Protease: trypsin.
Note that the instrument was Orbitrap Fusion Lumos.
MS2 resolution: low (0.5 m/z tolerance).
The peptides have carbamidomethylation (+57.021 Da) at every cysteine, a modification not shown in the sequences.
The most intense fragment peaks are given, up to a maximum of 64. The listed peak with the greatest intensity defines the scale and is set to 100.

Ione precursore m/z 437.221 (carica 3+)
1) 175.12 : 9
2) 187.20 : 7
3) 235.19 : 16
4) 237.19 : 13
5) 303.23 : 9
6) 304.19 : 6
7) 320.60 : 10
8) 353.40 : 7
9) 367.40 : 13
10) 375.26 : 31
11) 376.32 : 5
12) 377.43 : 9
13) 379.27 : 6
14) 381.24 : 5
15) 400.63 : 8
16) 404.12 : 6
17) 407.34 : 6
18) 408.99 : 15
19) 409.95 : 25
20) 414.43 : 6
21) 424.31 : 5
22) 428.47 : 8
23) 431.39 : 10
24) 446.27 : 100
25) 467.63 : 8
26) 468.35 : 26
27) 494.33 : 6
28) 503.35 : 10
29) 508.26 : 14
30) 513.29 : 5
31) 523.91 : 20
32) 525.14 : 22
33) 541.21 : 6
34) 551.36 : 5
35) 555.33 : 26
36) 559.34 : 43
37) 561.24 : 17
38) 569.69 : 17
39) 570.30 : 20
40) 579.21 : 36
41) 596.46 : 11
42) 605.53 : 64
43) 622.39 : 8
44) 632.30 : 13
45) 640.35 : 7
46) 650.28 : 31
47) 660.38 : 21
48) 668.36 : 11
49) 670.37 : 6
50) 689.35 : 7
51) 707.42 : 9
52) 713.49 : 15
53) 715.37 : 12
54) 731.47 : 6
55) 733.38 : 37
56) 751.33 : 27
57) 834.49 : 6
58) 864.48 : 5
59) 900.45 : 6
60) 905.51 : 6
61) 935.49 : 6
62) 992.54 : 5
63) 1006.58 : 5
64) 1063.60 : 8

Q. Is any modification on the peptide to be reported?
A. No, nothing to report.

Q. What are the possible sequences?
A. HPSEGAATLAAER (prob. 0.99)

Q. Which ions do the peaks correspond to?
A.
446.27,y4
559.34,y5
733.38,b8-H2O
579.21,b6
650.28,b7
375.26,y3
751.33,b8
468.35,b10 2+
660.38,y6
561.24,b6-H2O
235.19,b2
508.26,b5
367.40,b8-H2O 2+
632.30,b7-H2O
431.39,prec-H2O 3+
175.12,y1
935.49,b10
731.47,y7
1006.58,b11
864.48,b9

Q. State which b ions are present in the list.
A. b2, b5, b6, b7, b8, b9, b10 and b11.

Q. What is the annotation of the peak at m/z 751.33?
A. It is b8 at m/z 751.33: the first 8 residues (HPSEGAAT), charge 1+.